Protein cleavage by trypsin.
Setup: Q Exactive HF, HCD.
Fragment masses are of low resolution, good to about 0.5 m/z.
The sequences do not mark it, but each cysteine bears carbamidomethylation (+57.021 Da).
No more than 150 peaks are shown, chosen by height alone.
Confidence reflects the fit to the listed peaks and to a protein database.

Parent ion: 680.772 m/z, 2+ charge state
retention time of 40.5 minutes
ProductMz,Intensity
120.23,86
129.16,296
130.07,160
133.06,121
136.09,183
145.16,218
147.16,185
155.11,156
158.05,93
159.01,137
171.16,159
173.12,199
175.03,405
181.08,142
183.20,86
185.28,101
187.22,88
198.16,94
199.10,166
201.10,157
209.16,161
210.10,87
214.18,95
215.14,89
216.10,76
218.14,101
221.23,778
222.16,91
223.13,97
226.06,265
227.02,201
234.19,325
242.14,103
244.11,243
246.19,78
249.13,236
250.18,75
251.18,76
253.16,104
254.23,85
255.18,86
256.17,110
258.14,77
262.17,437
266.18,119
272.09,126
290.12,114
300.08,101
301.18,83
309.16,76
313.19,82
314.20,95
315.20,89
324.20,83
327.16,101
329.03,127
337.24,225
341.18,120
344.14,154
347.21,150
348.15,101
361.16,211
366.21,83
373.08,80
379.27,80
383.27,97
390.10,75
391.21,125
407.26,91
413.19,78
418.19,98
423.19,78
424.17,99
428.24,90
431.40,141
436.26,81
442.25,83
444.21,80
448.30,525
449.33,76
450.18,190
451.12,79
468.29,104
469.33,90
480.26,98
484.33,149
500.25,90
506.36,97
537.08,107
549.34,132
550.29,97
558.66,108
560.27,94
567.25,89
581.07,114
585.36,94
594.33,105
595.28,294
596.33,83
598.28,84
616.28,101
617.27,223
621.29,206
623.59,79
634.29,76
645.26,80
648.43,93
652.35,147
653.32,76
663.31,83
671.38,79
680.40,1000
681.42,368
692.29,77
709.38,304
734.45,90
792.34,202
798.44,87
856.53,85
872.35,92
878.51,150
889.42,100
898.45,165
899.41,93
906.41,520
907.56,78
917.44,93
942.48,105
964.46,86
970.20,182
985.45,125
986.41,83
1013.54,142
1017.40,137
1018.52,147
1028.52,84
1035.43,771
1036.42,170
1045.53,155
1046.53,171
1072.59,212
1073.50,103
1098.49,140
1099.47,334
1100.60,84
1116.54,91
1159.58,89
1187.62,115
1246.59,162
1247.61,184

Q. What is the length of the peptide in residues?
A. 10 amino acid residues.

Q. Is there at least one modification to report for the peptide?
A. Yes, the peptide bears oxidation on M5.

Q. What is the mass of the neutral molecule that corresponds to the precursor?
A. 1359.529 Da; that is (m/z − 1.00728) times 2.

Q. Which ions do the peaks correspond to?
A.
y1 175.03
y2 361.16
y3 448.30
y4 595.28
y5 709.38
y8 1099.47
b2 262.17
b3 391.21
y1-17 158.05
y2-17 344.14
b2-18 244.11
b3-18 373.08
a2 234.19
imm W 159.01
y3 M+1 449.33
y4 M+1 596.33
y8 M+1 1100.60

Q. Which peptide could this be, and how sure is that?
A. TCENM(+15.99)NFSWR, 0.99

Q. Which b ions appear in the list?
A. b2 and b3.

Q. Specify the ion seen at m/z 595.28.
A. The peak at m/z 595.28 belongs to y4, i.e. the last 4 residues (FSWR), charge 1+.

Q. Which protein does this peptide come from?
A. RNA-binding protein FUS (FUS, P35637), residues 432 to 441.